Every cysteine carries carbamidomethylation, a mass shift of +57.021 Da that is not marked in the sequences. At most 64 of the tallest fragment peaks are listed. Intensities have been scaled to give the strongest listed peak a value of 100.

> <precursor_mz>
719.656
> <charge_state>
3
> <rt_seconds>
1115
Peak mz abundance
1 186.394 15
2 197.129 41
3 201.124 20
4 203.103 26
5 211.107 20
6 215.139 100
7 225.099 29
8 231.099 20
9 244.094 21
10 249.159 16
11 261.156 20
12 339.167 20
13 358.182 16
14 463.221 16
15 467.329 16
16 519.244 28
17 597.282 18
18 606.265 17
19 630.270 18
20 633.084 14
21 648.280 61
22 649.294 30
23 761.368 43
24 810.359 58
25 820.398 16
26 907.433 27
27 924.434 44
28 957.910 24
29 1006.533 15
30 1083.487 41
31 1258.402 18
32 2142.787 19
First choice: EISSNKNDDTEYIENEEK
Probability: 90%
Mods: none; Molecular formula: C88H137N23O40; Calculated mass: 2155.9393 Da; Backbone bonds with an ion: 6 of 17; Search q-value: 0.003; Residues the ladder does not order: E1-I2, S3-E11, E16-K18
Fragment assignments: 203.103: y3^2, 215.139: a2, 519.244: y4, 630.270: y5-18, 648.280: y5, 761.368: y6, 924.434: y7, 957.910: y16^2

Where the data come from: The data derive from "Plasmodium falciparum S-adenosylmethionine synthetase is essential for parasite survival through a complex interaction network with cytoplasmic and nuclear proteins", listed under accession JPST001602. Experimental condition: organism: Plasmodium falciparum; strain: NF54; extract: streptavidin pull-down of biotinylated proteins; method: nanoLC-MS/MS Orbitrap Exploris 480 DDA positive mode. enzyme=trypsin. Fragmented by HCD.